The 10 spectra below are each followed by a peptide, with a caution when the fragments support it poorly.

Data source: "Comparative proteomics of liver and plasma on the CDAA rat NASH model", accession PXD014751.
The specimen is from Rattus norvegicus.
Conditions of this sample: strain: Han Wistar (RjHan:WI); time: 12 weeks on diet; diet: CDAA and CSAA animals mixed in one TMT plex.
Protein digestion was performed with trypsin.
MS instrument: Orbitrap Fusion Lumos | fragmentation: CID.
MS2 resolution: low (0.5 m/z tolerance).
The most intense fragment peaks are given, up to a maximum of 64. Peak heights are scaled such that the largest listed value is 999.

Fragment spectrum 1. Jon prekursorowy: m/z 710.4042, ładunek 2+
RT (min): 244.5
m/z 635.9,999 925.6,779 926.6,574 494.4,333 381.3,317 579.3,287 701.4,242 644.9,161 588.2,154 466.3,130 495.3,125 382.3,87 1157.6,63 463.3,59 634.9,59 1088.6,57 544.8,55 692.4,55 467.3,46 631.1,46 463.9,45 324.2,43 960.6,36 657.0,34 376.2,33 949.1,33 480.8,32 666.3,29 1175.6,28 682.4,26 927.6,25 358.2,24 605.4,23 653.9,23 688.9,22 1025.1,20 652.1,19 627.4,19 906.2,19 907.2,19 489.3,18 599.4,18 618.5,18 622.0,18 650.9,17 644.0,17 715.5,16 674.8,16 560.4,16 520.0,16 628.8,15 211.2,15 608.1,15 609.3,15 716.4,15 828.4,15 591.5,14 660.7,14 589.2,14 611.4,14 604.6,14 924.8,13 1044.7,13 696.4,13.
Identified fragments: 701.4 (precursor-H2O++), 960.6 (b6), 1088.6 (b7), 1157.6 (b8-H2O), 1175.6 (b8)
Proposed sequence: [TMT6plex]-IQFNDLQSLL
Confidence in the match: 85%
Lower-ranked matches: none of these (15%)
PTMs: a TMT 6/10/11-plex tag on the N-terminus; Error: -2.4 ppm

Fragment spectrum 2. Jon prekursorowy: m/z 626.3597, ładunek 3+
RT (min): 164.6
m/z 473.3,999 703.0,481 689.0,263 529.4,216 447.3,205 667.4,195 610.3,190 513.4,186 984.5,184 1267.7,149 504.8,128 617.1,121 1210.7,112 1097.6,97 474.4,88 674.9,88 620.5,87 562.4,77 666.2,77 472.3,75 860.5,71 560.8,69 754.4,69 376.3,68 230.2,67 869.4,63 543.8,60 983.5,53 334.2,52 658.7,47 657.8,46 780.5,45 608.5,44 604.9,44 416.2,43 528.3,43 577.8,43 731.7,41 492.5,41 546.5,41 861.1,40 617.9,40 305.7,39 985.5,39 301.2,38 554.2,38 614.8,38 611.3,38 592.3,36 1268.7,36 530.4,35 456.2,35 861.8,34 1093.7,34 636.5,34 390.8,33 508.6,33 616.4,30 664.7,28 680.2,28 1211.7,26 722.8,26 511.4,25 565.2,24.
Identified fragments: 305.7 (y3++), 334.2 (y4++), 376.3 (y1), 390.8 (y5++), 416.2 (b1), 447.3 (y6++), 473.3 (y2), 474.4 (y2 iso1), 504.8 (y7++), 511.4 (b2-H2O), 529.4 (b2), 530.4 (b2 iso1), 562.4 (y8++), 610.3 (y3), 611.3 (y3 iso1), 620.5 (precursor-H2O+++), 667.4 (y4), 674.9 (y10++), 703.0 (b10++), 754.4 (b4), 780.5 (y5), 869.4 (b5), 984.5 (b6), 985.5 (b6 iso1), 1097.6 (b7), 1210.7 (b8), 1211.7 (b8 iso1), 1267.7 (b9), 1268.7 (b9 iso1)
Proposed sequence: [TMT6plex]-WLPQN[Deamidated]DLLGHPK[TMT6plex]
Confidence in the match: 45%
Lower-ranked matches: [TMT6plex]-WLPQN[Deamidated]DILGHPK[TMT6plex] (45%); [TMT6plex]-WIPQN[Deamidated]DLLGHPK[TMT6plex] (10%)

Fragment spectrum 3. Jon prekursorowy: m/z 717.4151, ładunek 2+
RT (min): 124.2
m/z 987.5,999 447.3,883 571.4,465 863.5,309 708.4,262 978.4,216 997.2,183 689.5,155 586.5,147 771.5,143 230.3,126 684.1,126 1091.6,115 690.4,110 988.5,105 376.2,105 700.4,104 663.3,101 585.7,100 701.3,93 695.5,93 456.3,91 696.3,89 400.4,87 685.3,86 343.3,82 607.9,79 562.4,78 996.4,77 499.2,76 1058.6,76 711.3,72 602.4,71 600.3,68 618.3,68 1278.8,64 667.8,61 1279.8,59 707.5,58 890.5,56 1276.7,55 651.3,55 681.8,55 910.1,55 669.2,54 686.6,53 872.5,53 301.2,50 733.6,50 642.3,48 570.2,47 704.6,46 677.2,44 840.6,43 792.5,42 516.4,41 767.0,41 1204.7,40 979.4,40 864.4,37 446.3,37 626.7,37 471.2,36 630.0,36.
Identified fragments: 343.3 (b1), 376.2 (y1), 447.3 (y2), 456.3 (b2), 562.4 (y3), 571.4 (b3), 642.3 (b4), 663.3 (y4), 708.4 (precursor-H2O++), 771.5 (b5), 792.5 (y5), 863.5 (y6), 864.4 (y6 iso1), 872.5 (b6), 978.4 (y7), 979.4 (y7 iso1), 987.5 (b7), 988.5 (b7 iso1), 1058.6 (b8), 1091.6 (y8)
Proposed sequence: [TMT6plex]-LIDAETN[Deamidated]AK[TMT6plex]
Confidence in the match: 99%
PTMs: a TMT 6/10/11-plex tag on the N-terminus, deamidation on N7 and a TMT 6/10/11-plex tag on K9; Error: -1.6 ppm

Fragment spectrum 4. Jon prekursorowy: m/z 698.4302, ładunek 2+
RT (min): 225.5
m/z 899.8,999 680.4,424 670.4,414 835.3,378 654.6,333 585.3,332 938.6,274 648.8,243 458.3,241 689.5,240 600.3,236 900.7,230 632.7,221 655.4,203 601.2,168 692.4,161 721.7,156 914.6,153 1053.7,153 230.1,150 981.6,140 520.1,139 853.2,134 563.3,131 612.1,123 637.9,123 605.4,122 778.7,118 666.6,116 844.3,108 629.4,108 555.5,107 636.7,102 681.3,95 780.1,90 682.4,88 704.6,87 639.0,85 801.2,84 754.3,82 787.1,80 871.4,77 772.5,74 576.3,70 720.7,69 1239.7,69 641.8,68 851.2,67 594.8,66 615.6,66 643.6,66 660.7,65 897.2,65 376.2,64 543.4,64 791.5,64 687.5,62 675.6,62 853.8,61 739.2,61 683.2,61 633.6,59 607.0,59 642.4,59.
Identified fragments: 458.3 (b2), 605.4 (b3), 675.6 (y6-NH3), 689.5 (precursor-H2O++), 692.4 (y6), 791.5 (y7), 914.6 (b6), 938.6 (y8), 1053.7 (y9)
Proposed sequence: [TMT6plex]-IDFVPIPLPR
Confidence in the match: 90%
PTMs: a TMT 6/10/11-plex tag on the N-terminus; Error: -2.2 ppm

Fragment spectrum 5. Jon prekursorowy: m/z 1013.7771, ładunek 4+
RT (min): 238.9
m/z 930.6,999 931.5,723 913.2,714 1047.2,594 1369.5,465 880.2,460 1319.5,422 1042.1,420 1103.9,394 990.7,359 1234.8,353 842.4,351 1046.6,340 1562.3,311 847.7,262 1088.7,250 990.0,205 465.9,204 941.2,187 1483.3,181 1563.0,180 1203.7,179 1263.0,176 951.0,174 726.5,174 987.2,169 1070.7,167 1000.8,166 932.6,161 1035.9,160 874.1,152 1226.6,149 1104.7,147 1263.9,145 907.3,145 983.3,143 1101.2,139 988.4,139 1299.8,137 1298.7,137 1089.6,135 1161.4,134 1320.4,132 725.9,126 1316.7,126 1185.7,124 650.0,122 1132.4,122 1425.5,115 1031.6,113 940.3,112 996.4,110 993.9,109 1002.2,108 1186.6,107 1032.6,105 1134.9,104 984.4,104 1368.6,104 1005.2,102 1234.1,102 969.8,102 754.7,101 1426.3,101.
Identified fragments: 465.9 (y6++), 725.9 (b13++), 754.7 (b14++), 847.7 (b15++), 930.6 (y6), 931.5 (y6 iso1), 990.0 (b18++), 1031.6 (y7), 1046.6 (b19++), 1070.7 (y8-H2O), 1088.7 (y8), 1089.6 (y8 iso1), 1103.9 (b20++ or y31+++), 1132.4 (b21++), 1185.7 (y9-H2O), 1186.6 (y9-H2O iso1), 1203.7 (y9), 1234.1 (b23++), 1263.0 (b24++), 1298.7 (y10-H2O), 1316.7 (y10), 1319.5 (b25++), 1368.6 (b26++), 1425.5 (b27++), 1483.3 (b28++), 1562.3 (b30++), 1563.0 (y29++)
Proposed sequence: [TMT6plex]-GATWVALHN[Deamidated]GGGVGWGEVINGGFGLVLDGTPEAEQK[TMT6plex]
Confidence in the match: 75%
Lower-ranked matches: none of these (25%)

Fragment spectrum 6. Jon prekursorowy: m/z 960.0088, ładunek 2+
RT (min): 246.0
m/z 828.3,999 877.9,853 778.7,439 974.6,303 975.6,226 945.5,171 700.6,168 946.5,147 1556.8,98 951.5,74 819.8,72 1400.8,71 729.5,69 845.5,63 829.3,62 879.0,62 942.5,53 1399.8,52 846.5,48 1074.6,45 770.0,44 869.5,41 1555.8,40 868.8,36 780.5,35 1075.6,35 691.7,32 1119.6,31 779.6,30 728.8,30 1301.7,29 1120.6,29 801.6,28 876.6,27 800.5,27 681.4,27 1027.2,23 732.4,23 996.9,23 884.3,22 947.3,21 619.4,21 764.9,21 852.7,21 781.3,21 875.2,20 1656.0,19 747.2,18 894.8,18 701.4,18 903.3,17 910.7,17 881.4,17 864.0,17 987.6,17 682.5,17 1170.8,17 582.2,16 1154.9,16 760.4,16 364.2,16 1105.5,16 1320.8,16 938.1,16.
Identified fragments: 364.2 (y3), 619.4 (y6), 732.4 (b5), 845.5 (b6), 945.5 (y9), 974.6 (b7), 975.6 (b7 iso1), 1074.6 (y10), 1075.6 (y10 iso1), 1301.7 (y12), 1399.8 (b11), 1555.8 (b13)
Proposed sequence: [TMT6plex]-GMSLNLEPDNVGVVVF
Confidence in the match: 90%
PTMs: a TMT 6/10/11-plex tag on the N-terminus; Error: -2.2 ppm

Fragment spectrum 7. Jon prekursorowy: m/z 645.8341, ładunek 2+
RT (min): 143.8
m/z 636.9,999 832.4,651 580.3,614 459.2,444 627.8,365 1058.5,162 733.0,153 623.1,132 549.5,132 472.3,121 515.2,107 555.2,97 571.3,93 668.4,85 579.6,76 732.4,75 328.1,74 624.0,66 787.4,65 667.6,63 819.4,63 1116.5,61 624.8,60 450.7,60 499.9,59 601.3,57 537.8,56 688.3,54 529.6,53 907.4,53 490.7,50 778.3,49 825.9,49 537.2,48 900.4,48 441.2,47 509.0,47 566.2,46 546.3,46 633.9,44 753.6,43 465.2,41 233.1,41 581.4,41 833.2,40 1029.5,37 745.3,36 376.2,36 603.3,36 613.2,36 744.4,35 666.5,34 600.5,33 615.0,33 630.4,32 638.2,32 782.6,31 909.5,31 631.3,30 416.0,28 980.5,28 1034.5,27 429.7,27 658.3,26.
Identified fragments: 233.1 (y2), 441.2 (y4-H2O), 459.2 (y4), 472.3 (b2), 546.3 (y5), 603.3 (y6), 636.9 (precursor-H2O++), 688.3 (b4), 732.4 (y7), 745.3 (b5), 819.4 (y8), 832.4 (b6), 833.2 (b6 iso1), 1058.5 (b8)
Proposed sequence: [TMT6plex]-LESEGSPETL
Confidence in the match: 99%
PTMs: a TMT 6/10/11-plex tag on the N-terminus; Error: -1.3 ppm

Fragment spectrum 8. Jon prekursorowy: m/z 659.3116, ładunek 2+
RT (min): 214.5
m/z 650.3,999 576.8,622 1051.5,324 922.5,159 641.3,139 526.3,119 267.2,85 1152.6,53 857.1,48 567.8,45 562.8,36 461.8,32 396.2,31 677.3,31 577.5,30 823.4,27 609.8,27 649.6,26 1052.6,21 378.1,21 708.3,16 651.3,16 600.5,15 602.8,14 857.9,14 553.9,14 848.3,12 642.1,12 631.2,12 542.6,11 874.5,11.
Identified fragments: 267.2 (y2), 378.1 (y3-H2O), 396.2 (y3), 650.3 (precursor-H2O++), 823.4 (b4), 922.5 (b5), 1051.5 (b6), 1052.6 (b6 iso1), 1152.6 (b7)
Proposed sequence: [TMT6plex]-YWEDVETF
Confidence in the match: 99%
PTMs: a TMT 6/10/11-plex tag on the N-terminus; Error: -3.1 ppm

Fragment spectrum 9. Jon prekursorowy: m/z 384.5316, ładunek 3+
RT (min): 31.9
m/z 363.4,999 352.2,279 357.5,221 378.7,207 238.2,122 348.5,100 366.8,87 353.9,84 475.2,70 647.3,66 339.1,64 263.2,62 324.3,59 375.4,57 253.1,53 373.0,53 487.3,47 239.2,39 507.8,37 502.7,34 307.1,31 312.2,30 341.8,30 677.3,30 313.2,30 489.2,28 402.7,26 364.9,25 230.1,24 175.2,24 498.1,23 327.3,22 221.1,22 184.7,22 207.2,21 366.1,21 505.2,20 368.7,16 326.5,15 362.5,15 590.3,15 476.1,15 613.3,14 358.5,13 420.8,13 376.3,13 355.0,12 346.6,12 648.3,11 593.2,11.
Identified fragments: 175.2 (y1), 238.2 (y3++), 312.2 (y2), 324.3 (y5++), 339.1 (b4++), 378.7 (precursor-H2O+++), 475.2 (y3), 476.1 (y3 iso1), 487.3 (b2-H2O), 489.2 (b6++), 647.3 (y5), 648.3 (y5 iso1), 677.3 (b4)
Proposed sequence: M[Oxidation]K[TMT6plex]GDYHR
Confidence in the match: 99%
PTMs: oxidation on M1 and a TMT 6/10/11-plex tag on K2; Error: -2.3 ppm

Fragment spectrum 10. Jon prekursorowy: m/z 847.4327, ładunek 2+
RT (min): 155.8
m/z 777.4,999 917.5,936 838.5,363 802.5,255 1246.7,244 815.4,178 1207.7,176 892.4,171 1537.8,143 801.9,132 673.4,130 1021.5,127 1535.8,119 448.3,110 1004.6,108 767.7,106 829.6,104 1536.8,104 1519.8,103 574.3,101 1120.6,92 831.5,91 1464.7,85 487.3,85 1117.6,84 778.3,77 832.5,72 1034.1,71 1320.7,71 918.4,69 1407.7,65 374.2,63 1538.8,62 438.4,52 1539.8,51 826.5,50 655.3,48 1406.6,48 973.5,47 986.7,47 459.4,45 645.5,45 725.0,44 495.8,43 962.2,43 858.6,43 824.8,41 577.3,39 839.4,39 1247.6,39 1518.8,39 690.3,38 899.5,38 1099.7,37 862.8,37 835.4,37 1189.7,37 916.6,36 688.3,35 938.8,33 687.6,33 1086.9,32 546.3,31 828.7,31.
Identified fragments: 374.2 (b2), 448.3 (y3), 459.4 (a3), 487.3 (b3), 546.3 (a4), 574.3 (b4), 577.3 (y4), 645.5 (a5), 673.4 (b5), 690.3 (y5), 777.4 (y6), 778.3 (y6 iso1), 802.5 (b6), 838.5 (precursor-H2O++), 892.4 (y7), 899.5 (b7-H2O), 917.5 (b7), 918.4 (b7 iso1), 986.7 (b8-H2O), 1004.6 (b8), 1021.5 (y8), 1099.7 (b9-H2O), 1117.6 (b9), 1120.6 (y9), 1189.7 (y10-H2O), 1207.7 (y10), 1246.7 (b10), 1247.6 (b10 iso1), 1320.7 (y11), 1406.6 (b11), 1407.7 (y12), 1519.8 (b12)
Proposed sequence: [TMT6plex]-GSLSVEDSLEC[Carbamidomethyl]LR
Confidence in the match: 99%
PTMs: a TMT 6/10/11-plex tag on the N-terminus and carbamidomethylation on C11; Error: -2.8 ppm